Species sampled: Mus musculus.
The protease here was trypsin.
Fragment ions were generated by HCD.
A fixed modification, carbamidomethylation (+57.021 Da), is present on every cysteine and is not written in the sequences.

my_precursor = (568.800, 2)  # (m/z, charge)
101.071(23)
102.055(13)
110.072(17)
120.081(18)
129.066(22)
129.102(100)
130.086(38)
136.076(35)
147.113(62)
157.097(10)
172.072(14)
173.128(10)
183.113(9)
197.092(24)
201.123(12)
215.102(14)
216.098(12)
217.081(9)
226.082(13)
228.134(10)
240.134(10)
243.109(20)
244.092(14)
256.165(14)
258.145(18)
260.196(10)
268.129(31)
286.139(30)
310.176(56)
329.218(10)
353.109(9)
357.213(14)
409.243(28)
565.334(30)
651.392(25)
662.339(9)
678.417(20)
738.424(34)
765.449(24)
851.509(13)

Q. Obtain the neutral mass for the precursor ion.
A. (m/z − 1.00728) × 2 = 1135.585 Da.

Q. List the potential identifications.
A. {"AGNESLGVVYK": "99%"}

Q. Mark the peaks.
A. [(147.113, "y(1)"), (310.176, "y(2)"), (409.243, "y(3)"), (565.334, "y(5)"), (678.417, "y(6)"), (765.449, "y(7)"), (129.066, "b(2)"), (243.109, "b(3)"), (129.102, "y(1)-H2O"), (130.086, "y(1)-NH3"), (226.082, "b(3)-NH3"), (101.071, "a(2)"), (157.097, "internal-GV"), (172.072, "internal-GN"), (173.128, "internal-SL-CO"), (183.113, "internal-SL-H2O"), (201.123, "internal-SL"), (216.098, "internal-NE-CO"), (217.081, "internal-ES"), (240.134, "internal-SLG-H2O"), (244.092, "internal-NE"), (256.165, "internal-GVV"), (258.145, "internal-SLG"), (357.213, "internal-SLGV"), (102.055, "imm. E"), (136.076, "imm. Y")]

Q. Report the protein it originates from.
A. RING finger protein 113A (Rnf113a2, Q9D7A3), residues 91 to 101.

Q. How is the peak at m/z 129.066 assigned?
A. That peak, m/z 129.066, is b(2): the first 2 residues (AG), charge 1+.

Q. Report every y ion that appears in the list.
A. y1, y2, y3, y5, y6 and y7.